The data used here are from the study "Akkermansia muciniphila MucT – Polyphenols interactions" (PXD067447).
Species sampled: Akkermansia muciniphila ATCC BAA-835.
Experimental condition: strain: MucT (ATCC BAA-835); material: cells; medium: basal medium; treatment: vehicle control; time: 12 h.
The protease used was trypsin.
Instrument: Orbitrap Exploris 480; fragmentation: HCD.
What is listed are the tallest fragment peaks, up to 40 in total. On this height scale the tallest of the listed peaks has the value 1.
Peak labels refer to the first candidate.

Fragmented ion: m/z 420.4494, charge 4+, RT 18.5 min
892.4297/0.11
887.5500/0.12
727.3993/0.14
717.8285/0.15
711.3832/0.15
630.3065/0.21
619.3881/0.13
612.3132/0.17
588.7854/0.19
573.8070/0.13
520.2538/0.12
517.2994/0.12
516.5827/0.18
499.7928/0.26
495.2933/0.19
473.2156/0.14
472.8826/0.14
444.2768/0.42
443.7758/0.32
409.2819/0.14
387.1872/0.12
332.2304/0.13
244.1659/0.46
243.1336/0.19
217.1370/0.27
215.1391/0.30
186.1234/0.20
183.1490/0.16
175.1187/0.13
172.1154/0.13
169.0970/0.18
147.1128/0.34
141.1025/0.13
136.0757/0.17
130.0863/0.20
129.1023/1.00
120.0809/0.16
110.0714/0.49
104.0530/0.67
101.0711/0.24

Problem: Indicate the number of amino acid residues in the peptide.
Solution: Residue count: 13.

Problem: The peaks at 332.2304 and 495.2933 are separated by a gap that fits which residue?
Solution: The residue mass of tyrosine (Y) is 163.0633, which matches the gap of 163.0629.

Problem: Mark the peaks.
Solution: 147.1128 y1 +K, 332.2304 y3 +GK, 495.2933 y4 +Y, 892.4297 y7 +MEH, 520.2538 y8++ +F, 588.7854 y9++ +H, 717.8285 y11++ +EE, 516.5827 y12+++ +L, 129.1023 y1-H2O, 130.0863 y1-NH3, 217.1370 a2, 104.0530 M immonium, 110.0714 H immonium, 120.0809 F immonium, 136.0757 Y immonium

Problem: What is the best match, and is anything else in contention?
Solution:
#1 MLEEHFMEHYGKK	near certain, 99%

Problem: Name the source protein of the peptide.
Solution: Type III restriction protein res subunit (Amuc_1522, B2ULF6), residues 142 to 154.

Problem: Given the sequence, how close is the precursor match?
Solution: Using the theoretical m/z of 420.4484, one obtains an error of +2.5 ppm.